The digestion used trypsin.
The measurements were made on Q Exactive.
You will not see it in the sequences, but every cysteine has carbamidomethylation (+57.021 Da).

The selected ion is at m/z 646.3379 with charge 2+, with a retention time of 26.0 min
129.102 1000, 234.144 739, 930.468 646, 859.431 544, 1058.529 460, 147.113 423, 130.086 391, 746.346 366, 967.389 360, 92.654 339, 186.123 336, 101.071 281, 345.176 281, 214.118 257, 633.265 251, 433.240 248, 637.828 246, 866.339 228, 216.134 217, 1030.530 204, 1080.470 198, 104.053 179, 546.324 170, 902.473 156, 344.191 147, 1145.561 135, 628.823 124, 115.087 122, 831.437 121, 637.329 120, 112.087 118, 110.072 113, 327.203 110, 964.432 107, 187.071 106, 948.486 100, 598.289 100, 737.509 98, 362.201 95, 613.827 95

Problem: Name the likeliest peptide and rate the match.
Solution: MSREEILAQSK (0.99)

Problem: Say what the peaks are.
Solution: 147.113 [y1], 234.144 [y2], 362.201 [y3], 433.240 [y4], 546.324 [y5], 633.265 [b5], 746.346 [b6], 859.431 [b7], 930.468 [b8], 1058.529 [b9], 1145.561 [b10], 129.102 [y1-H2O], 130.086 [y1-NH3], 216.134 [y2-H2O], 344.191 [y3-H2O], 345.176 [y3-NH3], 831.437 [a7], 902.473 [a8], 1030.530 [a9], 637.329 [p-H2O++], 637.828 [p-NH3++], 101.071 [imm Q], 104.053 [imm M], 112.087 [imm R-NH3]
Probably co-isolated: NVLTGSADNSCR (2+), giving 214.118 [b2], 327.203 [b3], 866.339 [y8], 967.389 [y9], 1080.470 [y10]